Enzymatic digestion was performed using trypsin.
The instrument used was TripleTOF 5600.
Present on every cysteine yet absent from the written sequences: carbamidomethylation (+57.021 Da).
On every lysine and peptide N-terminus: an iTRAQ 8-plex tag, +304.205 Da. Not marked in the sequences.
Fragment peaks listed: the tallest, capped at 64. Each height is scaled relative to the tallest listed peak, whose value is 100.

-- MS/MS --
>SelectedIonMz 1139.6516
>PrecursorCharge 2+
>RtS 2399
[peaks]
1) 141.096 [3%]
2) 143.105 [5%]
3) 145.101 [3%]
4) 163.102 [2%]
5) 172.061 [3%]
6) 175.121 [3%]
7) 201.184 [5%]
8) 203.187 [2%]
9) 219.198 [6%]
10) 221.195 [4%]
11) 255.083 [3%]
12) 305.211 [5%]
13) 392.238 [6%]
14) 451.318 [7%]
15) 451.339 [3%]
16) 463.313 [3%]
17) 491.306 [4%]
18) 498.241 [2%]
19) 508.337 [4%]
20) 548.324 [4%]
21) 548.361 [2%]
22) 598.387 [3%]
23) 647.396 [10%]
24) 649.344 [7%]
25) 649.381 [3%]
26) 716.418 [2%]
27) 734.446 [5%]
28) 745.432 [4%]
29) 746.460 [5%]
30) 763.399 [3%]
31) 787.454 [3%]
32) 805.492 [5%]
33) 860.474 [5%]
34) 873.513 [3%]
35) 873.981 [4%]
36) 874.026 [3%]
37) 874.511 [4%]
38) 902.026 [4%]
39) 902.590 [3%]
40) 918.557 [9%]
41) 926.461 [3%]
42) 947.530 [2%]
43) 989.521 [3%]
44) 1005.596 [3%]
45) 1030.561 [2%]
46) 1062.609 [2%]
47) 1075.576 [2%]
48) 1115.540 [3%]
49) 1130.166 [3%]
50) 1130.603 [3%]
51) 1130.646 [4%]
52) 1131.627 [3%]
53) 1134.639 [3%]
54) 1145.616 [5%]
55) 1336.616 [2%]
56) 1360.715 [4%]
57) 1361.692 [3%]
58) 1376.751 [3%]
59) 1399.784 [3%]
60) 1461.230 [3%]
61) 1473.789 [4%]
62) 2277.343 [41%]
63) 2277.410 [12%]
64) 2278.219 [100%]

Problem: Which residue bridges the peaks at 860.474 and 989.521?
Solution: It works out to 129.047, which fits glutamate (E) (residue mass 129.043).

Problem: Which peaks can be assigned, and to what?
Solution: {"intact tag": 305.211, "b_1": 392.238, "y_1": 451.318, "a_2": 463.313, "b_2": 491.306, "b_3": 548.324, "y_2": 598.387, "b_4": 647.396, "b_5-18": 716.418, "b_5": 734.446, "b_6-18": 787.454, "y_4": 860.474, "b_7": 918.557, "y_5": 989.521, "b_8": 1005.596, "b_9": 1062.609, "precursor-18^2": 1130.646, "y_7": 1145.616, "y_10": 1360.715, "y_11": 1473.789}

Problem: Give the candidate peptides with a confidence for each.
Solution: SVGVSAISGAGVEDFFK
Estimated confidence: 0.99

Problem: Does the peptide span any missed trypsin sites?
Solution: The peptide contains none.

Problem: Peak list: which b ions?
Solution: b1, b2, b3, b4, b5, b7, b8 and b9.

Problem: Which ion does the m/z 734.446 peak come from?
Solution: m/z 734.446 is assigned as b_5, that is, the first 5 residues (SVGVS), charge 1+.

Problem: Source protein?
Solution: GPN-loop GTPase (Ahy_B10g101013, A0A444WYD6), residues 268 to 284.